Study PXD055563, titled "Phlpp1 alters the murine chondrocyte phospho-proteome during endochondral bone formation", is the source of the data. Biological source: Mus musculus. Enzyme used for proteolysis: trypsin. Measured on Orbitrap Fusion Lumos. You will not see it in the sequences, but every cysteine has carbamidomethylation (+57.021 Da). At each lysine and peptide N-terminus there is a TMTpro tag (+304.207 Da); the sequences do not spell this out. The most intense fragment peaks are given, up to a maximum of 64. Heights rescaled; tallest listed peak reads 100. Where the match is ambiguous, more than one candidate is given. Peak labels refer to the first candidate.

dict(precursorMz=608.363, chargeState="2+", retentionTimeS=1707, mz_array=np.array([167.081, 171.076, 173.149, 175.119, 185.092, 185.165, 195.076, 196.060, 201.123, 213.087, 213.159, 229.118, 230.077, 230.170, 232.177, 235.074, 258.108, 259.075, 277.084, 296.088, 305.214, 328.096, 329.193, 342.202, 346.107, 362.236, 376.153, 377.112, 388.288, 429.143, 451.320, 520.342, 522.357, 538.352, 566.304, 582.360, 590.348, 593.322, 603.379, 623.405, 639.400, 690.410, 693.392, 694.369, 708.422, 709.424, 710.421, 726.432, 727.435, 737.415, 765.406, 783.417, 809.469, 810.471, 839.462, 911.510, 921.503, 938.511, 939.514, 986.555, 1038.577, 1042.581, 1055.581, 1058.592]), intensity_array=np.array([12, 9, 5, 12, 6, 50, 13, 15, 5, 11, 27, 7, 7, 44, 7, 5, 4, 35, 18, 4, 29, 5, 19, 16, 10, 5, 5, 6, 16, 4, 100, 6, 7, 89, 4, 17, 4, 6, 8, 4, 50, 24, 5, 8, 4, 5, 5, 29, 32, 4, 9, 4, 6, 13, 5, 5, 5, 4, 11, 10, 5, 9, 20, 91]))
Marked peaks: y1 451.320 | tag ion 305.214 | b6 765.406 | b5 694.369 | y2 522.357 | b4 593.322 | b1 362.236 | y3 623.405 | a6 737.415
Candidate: GSGSTAK (85%)
PTMs: only the fixed ones; Bonds covered: 4 of 6